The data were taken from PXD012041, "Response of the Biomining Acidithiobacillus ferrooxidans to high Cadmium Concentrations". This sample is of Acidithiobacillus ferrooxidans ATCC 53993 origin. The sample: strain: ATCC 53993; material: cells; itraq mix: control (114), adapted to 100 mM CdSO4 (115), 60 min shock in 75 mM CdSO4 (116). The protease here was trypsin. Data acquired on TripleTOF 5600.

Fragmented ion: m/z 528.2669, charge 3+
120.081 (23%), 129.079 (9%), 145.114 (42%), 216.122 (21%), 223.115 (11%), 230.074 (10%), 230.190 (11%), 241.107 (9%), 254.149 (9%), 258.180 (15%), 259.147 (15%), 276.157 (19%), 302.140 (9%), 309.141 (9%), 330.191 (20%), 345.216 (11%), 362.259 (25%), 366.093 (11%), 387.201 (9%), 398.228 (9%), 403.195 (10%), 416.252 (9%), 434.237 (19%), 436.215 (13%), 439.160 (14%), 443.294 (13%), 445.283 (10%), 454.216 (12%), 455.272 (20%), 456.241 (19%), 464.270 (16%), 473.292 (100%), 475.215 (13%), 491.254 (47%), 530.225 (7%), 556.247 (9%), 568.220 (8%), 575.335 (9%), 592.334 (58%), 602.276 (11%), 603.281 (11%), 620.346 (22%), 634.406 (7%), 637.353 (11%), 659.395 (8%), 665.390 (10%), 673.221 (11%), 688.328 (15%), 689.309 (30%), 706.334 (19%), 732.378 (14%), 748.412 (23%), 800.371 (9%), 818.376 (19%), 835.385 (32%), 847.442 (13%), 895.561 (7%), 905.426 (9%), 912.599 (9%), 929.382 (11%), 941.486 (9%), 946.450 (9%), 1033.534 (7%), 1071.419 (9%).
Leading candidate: [+144.1021]-ISQFQENTGSATR
Confidence: very strong, 99%
Modified residues: an iTRAQ 4-plex tag on the N-terminus; Elemental formula: C63[13C]3H107N20[15N]O24; Monoisotopic mass: 1581.7869 Da; Matched intensity: 38%; Order not fixed by the main ion series: I1-S2, N7-T8, S10-R13
Labelled peaks:
mz,ion
473.292,b(3)
491.254,y(5)
835.385,y(8)
689.309,y(7)-NH3
120.081,imm F
748.412,b(5)
620.346,b(4)
455.272,b(3)-H2O
818.376,y(8)-NH3
434.237,y(4)
706.334,y(7)
688.328,y(7)-H2O
345.216,b(2)
445.283,a(3)